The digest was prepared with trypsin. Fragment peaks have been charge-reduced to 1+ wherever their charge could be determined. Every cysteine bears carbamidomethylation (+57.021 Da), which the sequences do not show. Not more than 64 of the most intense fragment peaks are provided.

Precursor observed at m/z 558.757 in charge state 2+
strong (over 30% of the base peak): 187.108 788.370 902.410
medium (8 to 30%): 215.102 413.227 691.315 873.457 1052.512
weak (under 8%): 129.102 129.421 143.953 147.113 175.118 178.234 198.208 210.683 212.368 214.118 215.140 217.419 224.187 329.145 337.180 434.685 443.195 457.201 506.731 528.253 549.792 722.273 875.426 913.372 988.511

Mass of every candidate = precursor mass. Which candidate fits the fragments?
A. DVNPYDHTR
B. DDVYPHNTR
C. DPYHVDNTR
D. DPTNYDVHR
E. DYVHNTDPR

Pick A, DVNPYDHTR. Matched b and y ions by option: 8 for A, 1 for B, 1 for C, 1 for D and 1 for E.

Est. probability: 99%
Identified fragments: 175.118 is y1, 187.108 is a2, 214.118 is int. VN, 215.102 is b2, 329.145 is b3, 413.227 is y3, 443.195 is y7-NH3^2+, 528.253 is y4, 691.315 is y5, 788.370 is y6, 902.410 is y7